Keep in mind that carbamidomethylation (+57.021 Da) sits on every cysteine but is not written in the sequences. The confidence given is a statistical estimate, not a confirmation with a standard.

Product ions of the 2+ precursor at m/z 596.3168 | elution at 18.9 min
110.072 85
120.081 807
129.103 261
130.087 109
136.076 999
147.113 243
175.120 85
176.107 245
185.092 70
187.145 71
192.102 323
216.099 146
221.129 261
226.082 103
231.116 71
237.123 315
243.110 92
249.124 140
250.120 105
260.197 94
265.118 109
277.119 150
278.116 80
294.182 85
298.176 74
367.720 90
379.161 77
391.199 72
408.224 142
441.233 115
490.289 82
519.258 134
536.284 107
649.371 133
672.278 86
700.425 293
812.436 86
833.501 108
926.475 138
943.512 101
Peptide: FTNEPLTEIK
Reliability: 99%
Modified residues: none; Error: +0.6 ppm; Intensity explained: 39%; Species: Saccharomyces cerevisiae; Precursor neutral mass: 1190.619 Da
Ion assignments: [(120.081, "immonium F"), (129.103, "y1-H2O"), (130.087, "y1-NH3"), (147.113, "y1"), (221.129, "a2"), (231.116, "b2-H2O"), (249.124, "b2"), (260.197, "y2"), (441.233, "EPLT internal"), (490.289, "y4"), (700.425, "y6"), (812.436, "y7-NH3"), (943.512, "y8")]

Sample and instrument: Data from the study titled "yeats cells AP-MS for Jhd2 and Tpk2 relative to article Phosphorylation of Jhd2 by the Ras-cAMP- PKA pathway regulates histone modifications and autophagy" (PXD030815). The sample was sourced from Saccharomyces cerevisiae. Conditions of this sample: material: affinity-purified protein complexes from cell lysate; medium: YPD rich medium; time: grown to OD600 1.0; extract: anti-FLAG or IgG bead affinity purification, on-bead trypsin digest. Digestion: trypsin. The instrument was Q Exactive HF, and the fragmentation method was HCD.